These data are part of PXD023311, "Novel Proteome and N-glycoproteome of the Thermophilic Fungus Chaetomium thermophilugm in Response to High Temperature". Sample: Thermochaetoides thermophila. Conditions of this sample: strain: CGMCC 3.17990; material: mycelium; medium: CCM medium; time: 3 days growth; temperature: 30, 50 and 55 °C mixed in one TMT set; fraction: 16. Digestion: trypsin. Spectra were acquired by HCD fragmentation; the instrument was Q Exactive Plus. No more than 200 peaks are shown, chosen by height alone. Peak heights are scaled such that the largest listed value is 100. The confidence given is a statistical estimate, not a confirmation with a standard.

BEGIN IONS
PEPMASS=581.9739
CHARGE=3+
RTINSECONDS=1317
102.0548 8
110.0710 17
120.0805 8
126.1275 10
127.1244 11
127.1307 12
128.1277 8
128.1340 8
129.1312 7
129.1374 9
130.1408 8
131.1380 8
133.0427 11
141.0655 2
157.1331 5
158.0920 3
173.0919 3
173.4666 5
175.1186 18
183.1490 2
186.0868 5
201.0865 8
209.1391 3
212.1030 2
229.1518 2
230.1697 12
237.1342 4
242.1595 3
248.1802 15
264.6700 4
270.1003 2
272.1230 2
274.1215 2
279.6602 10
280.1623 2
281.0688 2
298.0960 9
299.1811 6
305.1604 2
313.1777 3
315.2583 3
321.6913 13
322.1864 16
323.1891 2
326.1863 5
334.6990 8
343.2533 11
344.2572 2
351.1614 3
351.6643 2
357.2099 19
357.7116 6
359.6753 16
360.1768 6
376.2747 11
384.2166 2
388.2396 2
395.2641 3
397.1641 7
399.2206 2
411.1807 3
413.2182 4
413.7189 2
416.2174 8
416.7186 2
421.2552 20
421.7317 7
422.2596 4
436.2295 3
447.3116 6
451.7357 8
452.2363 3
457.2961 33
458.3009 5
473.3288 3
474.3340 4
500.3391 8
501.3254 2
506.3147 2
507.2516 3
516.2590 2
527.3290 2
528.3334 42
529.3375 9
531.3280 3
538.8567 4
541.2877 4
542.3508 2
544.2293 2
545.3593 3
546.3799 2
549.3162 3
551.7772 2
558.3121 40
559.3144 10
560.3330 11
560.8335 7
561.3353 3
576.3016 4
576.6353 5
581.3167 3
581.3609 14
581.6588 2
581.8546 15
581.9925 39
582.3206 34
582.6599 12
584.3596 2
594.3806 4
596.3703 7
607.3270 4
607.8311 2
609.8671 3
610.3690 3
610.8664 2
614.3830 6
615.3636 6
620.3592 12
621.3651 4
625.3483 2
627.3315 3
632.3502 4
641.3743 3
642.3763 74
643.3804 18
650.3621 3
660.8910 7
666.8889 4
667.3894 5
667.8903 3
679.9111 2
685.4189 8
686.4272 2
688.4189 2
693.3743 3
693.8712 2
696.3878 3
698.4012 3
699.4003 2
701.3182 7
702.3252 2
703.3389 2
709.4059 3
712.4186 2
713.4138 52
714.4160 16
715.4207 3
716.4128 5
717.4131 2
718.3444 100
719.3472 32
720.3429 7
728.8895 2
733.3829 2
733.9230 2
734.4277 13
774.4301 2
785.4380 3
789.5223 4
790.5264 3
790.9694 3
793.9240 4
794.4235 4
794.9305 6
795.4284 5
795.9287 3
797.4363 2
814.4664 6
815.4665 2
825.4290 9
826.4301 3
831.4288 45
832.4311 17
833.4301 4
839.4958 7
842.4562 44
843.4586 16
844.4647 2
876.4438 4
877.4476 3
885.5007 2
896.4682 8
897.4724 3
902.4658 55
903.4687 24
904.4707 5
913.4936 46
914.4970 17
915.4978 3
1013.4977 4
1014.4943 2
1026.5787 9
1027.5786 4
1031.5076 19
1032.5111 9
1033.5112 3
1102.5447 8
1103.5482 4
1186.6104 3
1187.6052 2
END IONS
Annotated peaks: 175.1186 = y1; 322.1864 = y2; 421.2552 = y3; 558.3121 = y4; 279.6602 = y4^2; 718.3444 = y5; 359.6753 = y5^2; 831.4288 = y6; 416.2174 = y6^2; 902.4658 = y7; 451.7357 = y7^2; 1031.5076 = y8; 516.2590 = y8^2; 1102.5447 = y9; 551.7772 = y9^2; 343.2533 = b1; 457.2961 = b2; 528.3334 = b3; 642.3763 = b4; 713.4138 = b5; 842.4562 = b6; 913.4936 = b7; 1026.5787 = b8; 1186.6104 = b9; 158.0920 = y1-17; 305.1604 = y2-17; 541.2877 = y4-17; 701.3182 = y5-17; 351.1614 = y5-17^2; 1013.4977 = y8-18; 507.2516 = y8-18^2; 625.3483 = b4-17; 696.3878 = b5-17; 825.4290 = b6-17; 896.4682 = b7-17; 315.2583 = a1; 500.3391 = a3; 614.3830 = a4; 685.4189 = a5; 814.4664 = a6; 885.5007 = a7; 576.3016 = precursor-17^3; 173.0919 = int AE-28; 186.0868 = int NA; 201.0865 = int AE; 209.1391 = int HV-28; 237.1342 = int HV; 270.1003 = int C[+57.0215]H-28; 272.1230 = int AEA; 274.1215 = int IC[+57.0215]; 298.0960 = int C[+57.0215]H; 397.1641 = int C[+57.0215]HV; 411.1807 = int IC[+57.0215]H; 544.2293 = int C[+57.0215]HVF; 102.0548 = immonium E; 110.0710 = immonium H; 120.0805 = immonium F; 133.0427 = immonium C(cam); 230.1697 = whole tag; 126.1275 = reporter; 127.1244 = reporter; 127.1307 = reporter; 128.1277 = reporter; 128.1340 = reporter; 129.1312 = reporter; 129.1374 = reporter; 130.1408 = reporter; 131.1380 = reporter; 280.1623 = y4^2 iso1; 323.1891 = y2 iso1; 344.2572 = b1 iso1; 351.6643 = y5-17^2 iso1; 360.1768 = y5^2 iso1; 416.7186 = y6^2 iso1; 422.2596 = y3 iso1; 452.2363 = y7^2 iso1; 458.3009 = b2 iso1; 529.3375 = b3 iso1; 559.3144 = y4 iso1; 576.6353 = precursor-17^3 iso1; 643.3804 = b4 iso1; 686.4272 = a5 iso1; 702.3252 = y5-17 iso1; 714.4160 = b5 iso1; 715.4207 = b5 iso2; 719.3472 = y5 iso1; 815.4665 = a6 iso1; 826.4301 = b6-17 iso1; 832.4311 = y6 iso1; 833.4301 = y6 iso2; 843.4586 = b6 iso1; 844.4647 = b6 iso2; 897.4724 = b7-17 iso1; 903.4687 = y7 iso1; 904.4707 = y7 iso2; 914.4970 = b7 iso1; 915.4978 = b7 iso2; 1014.4943 = y8-18 iso1; 1027.5786 = b8 iso1; 1032.5111 = y8 iso1; 1033.5112 = y8 iso2; 1103.5482 = y9 iso1; 1187.6052 = b9 iso1
Top hit: [+229.1629]-INANAEAIC[+57.0215]HVFR
Reliability: 0.99
PTMs: a TMT 6/10/11-plex tag on the N-terminus and carbamidomethylation on C9
Formula: C73[13C]4H123N22[15N]O21S
Theoretical neutral mass: 1742.9089 Da
Bonds covered: 12 of 12
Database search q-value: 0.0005
Species: Chaetomium thermophilum